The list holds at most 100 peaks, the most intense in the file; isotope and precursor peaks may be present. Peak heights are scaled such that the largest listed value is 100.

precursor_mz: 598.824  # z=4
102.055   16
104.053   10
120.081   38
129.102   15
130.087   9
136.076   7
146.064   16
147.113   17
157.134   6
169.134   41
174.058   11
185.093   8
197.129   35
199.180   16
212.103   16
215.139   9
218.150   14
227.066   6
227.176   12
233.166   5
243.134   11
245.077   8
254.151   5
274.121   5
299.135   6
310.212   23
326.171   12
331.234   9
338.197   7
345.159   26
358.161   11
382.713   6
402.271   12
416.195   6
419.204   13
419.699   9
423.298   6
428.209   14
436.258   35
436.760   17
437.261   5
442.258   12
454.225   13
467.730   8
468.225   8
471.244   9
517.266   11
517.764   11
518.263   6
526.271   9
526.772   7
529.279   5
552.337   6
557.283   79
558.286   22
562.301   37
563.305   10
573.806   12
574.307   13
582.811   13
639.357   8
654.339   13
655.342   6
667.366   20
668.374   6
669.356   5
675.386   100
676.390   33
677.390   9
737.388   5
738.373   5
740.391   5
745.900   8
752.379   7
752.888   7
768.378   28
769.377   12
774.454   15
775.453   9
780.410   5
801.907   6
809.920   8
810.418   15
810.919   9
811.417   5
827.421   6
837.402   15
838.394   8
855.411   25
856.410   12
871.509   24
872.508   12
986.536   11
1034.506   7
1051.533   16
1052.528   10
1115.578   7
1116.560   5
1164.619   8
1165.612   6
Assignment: RWVDPNSPVLLEDPVLC(+57.02)ALAK
Match probability: 99%
PTMs: carbamidomethylation on C17
Elemental formula: C108H174N28O31S
Monoisotopic mass: 2391.2621 Da
Cleavages seen: 17 of 20
Source protein: Aldo-keto reductase family 1 member C3 (AKR1C3, P42330)
Residues: 226-246
Protein's organism: Homo sapiens
Order not shown by the fragments: R1-V3, P8-V9
Ions assigned:
y1: 147.113
y2: 218.150
y3: 331.234
y4: 402.271
y5: 562.301
y6: 675.386
y6²⁺: 338.197
y7: 774.454
y8: 871.509
y8²⁺: 436.258
y9: 986.536
y10: 1115.578
b3: 442.258
b4: 557.283
b5: 654.339
b6: 768.378
b7: 855.411
b7²⁺: 428.209
b9: 1051.533
b9²⁺: 526.271
b10: 1164.619
b10²⁺: 582.811
b11²⁺: 639.357
b14²⁺: 809.920
y1-H2O: 129.102
y1-NH3: 130.087
b7-H2O: 837.402
b7-H2O²⁺: 419.204
b7-NH3²⁺: 419.699
b8-H2O²⁺: 467.730
b8-NH3²⁺: 468.225
b9-NH3: 1034.506
b9-H2O²⁺: 517.266
b10-H2O²⁺: 573.806
b13-H2O²⁺: 752.379
a7: 827.421
internal PV-CO: 169.134
internal SP: 185.093
internal PV: 197.129
internal LL-CO: 199.180
internal PN: 212.103
internal LE-CO: 215.139
internal ED-H2O: 227.066
internal LL: 227.176
internal LE: 243.134
internal ED: 245.077
internal LC(+57.02): 274.121
internal PNS: 299.135
internal PVL: 310.212
internal LC(+57.02)A: 345.159
internal LED: 358.161
internal C(+57.02)ALA: 416.195
internal PVLL: 423.298
internal LLED: 471.244
internal PVLLE: 552.337
internal PVLLED: 667.366
Imm-E: 102.055
y8²⁺ 13C: 436.760
y8²⁺ 13C2: 437.261
b9-H2O²⁺ 13C: 517.764
b9-H2O²⁺ 13C2: 518.263
b9²⁺ 13C: 526.772
b4 13C: 558.286
y5 13C: 563.305
b10-H2O²⁺ 13C: 574.307
b5 13C: 655.342
internal PVLLED 13C: 668.374
y6 13C: 676.390
y6 13C2: 677.390
b6 13C: 769.377
y7 13C: 775.453
b7 13C: 856.410
y8 13C: 872.508
b9 13C: 1052.528

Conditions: Source species: Homo sapiens. Recorded for this sample: material: colorectal tissue, microdissected cells (FFPE); clinical group: cancer. The protease here was trypsin. Fragmentation was done with HCD.